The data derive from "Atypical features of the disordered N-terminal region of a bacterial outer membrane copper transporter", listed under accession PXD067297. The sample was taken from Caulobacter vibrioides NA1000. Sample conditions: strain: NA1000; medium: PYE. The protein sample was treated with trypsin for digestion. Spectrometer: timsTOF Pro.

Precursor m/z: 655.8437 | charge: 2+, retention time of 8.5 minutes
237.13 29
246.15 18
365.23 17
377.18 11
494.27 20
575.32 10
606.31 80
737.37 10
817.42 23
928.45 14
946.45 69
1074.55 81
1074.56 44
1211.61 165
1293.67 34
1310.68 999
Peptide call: VHKENQSLEAR
Confidence: secure, 99%
Also possible: n/a
Elemental formula: C54H91N19O19
Theoretical neutral mass: 1309.6739 Da
Explained intensity: 93%
Bonds covered: 5 of 10
From protein: diguanylate cyclase (dgcB, A0A0H3CAN8)
Position in protein: 148-158
Protein's organism: Caulobacter vibrioides
Precursor neutral mass: 1309.673 Da
Residues the ladder does not order: N5-Q6, S7-R11
Matched peaks: 237.13 = b_2, 365.23 = b_3, 494.27 = b_4, 575.32 = y_5, 606.31 = y_10++, 817.42 = y_7, 928.45 = y_8-H2O, 946.45 = y_8, 1074.55 = y_9, 1211.61 = y_10, 1310.68 = p